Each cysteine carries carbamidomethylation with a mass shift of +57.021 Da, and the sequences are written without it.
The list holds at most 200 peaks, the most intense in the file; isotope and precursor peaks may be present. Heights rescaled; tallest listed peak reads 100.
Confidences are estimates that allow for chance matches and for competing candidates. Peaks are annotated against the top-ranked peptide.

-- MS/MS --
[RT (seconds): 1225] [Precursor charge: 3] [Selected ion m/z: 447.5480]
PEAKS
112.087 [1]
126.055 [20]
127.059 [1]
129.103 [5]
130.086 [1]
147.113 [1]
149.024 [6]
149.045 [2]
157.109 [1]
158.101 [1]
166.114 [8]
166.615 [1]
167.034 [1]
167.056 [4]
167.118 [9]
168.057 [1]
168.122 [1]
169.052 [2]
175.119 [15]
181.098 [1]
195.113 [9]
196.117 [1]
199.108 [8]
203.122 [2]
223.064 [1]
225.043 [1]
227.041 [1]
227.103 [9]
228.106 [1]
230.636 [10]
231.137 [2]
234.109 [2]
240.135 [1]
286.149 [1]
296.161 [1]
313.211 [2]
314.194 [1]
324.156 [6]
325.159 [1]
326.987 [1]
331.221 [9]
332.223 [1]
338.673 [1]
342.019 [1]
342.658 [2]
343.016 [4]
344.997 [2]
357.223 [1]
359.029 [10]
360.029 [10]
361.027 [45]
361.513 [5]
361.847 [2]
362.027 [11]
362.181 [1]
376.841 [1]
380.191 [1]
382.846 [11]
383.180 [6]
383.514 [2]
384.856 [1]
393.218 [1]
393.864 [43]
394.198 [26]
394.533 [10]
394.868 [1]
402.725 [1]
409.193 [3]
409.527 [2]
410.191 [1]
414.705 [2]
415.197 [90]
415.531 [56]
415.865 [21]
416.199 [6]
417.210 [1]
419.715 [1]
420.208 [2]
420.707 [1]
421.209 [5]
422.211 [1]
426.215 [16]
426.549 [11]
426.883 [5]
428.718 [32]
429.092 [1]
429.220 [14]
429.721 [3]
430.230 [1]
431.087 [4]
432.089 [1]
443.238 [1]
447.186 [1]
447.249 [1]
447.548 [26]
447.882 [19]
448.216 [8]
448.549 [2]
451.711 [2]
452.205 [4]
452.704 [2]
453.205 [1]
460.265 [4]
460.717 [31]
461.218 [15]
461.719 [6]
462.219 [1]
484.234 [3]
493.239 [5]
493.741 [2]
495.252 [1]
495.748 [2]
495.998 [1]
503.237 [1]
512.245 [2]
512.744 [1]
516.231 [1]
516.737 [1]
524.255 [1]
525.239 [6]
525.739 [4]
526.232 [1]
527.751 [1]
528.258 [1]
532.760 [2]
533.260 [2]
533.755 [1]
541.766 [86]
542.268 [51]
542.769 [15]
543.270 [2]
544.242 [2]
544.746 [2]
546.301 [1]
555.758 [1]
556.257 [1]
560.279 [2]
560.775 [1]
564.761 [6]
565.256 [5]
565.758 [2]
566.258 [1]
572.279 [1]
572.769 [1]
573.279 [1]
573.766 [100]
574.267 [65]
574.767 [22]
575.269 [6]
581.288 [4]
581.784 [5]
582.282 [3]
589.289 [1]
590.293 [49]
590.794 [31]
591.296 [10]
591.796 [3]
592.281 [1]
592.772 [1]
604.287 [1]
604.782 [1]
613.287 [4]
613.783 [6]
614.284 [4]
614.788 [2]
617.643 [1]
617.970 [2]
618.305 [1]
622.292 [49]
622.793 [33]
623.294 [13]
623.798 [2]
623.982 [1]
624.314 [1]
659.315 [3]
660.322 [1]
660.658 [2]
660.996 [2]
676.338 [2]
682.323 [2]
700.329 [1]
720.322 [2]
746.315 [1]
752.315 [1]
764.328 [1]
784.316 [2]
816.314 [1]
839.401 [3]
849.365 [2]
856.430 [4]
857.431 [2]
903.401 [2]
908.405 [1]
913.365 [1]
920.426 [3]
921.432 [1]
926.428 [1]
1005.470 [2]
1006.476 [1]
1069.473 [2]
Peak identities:
- 175.119: y1 +R
- 331.221: y2 +R
- 166.114: y2²⁺
- 460.265: y3 +E
- 230.636: y3²⁺
- 676.338: y5 +SE
- 338.673: y5²⁺
- 920.426: y7 +PM[Oxidation]
- 460.717: y7²⁺
- 525.239: y8²⁺ +E
- 573.766: y9²⁺ +P
- 382.846: y9³⁺
- 622.292: y10²⁺ +P
- 415.197: y10³⁺
- 195.113: b2 +PP
- 421.209: b4 +PE
- 157.109: y1-H2O
- 313.211: y2-H2O
- 314.194: y2-NH3
- 443.238: y3-NH3
- 572.279: y4-NH3
- 286.149: y4-H2O²⁺
- 659.315: y5-NH3
- 856.430: y7-CH4SO
- 903.401: y7-NH3
- 428.718: y7-CH4SO²⁺
- 451.711: y7-H2O²⁺
- 452.205: y7-NH3²⁺
- 493.239: y8-CH4SO²⁺
- 516.231: y8-H2O²⁺
- 541.766: y9-CH4SO²⁺
- 564.761: y9-H2O²⁺
- 565.256: y9-NH3²⁺
- 590.293: y10-CH4SO²⁺
- 613.287: y10-H2O²⁺
- 613.783: y10-NH3²⁺
- 167.118: a2
- 426.215: precursor-CH4SO³⁺
- 447.548: precursor³⁺
- 324.156: internal PPE
- 746.315: internal PM[Oxidation]SEER
- 112.087: imm R-NH3
- 166.615: y2²⁺ isotope
- 168.122: a2 isotope
- 196.117: b2 isotope
- 231.137: y3²⁺ isotope
- 325.159: internal PPE isotope
- 332.223: y2 isotope
- 383.180: y9³⁺ isotope
- 383.514: y9³⁺ 2nd isotope
- 415.531: y10³⁺ isotope
- 415.865: y10³⁺ 2nd isotope
- 416.199: y10³⁺ 3rd isotope
- 422.211: b4 isotope
- 426.549: precursor-CH4SO³⁺ isotope
- 426.883: precursor-CH4SO³⁺ 2nd isotope
- 429.220: y7-CH4SO²⁺ isotope
- 429.721: y7-CH4SO²⁺ 2nd isotope
- 447.882: precursor³⁺ isotope
- 448.216: precursor³⁺ 2nd isotope
- 448.549: precursor³⁺ 3rd isotope
- 452.704: y7-NH3²⁺ isotope
- 453.205: y7-NH3²⁺ 2nd isotope
- 461.218: y7²⁺ isotope
- 461.719: y7²⁺ 2nd isotope
- 462.219: y7²⁺ 3rd isotope
- 493.741: y8-CH4SO²⁺ isotope
- 516.737: y8-H2O²⁺ isotope
- 525.739: y8²⁺ isotope
- 542.268: y9-CH4SO²⁺ isotope
- 542.769: y9-CH4SO²⁺ 2nd isotope
- 543.270: y9-CH4SO²⁺ 3rd isotope
- 565.758: y9-NH3²⁺ isotope
- 566.258: y9-NH3²⁺ 2nd isotope
- 574.267: y9²⁺ isotope
- 574.767: y9²⁺ 2nd isotope
- 575.269: y9²⁺ 3rd isotope
- 590.794: y10-CH4SO²⁺ isotope
- 591.296: y10-CH4SO²⁺ 2nd isotope
- 591.796: y10-CH4SO²⁺ 3rd isotope
- 614.284: y10-NH3²⁺ isotope
- 614.788: y10-NH3²⁺ 2nd isotope
- 622.793: y10²⁺ isotope
- 623.294: y10²⁺ 2nd isotope
- 623.798: y10²⁺ 3rd isotope
- 660.322: y5-NH3 isotope
- 857.431: y7-CH4SO isotope
- 921.432: y7 isotope
Ranking:
#1 PPPEPM[Oxidation]SEERR 0.99
Modified residues: oxidation on M6; Chemical formula: C55H89N17O20S; Explained intensity: 75%; Backbone bonds with an ion: 8 of 10; Protein's organism: Homo sapiens; Order taken from the database: P5-M6, S7-E8

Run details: Organism(s): Homo sapiens. Fragmentation: HCD.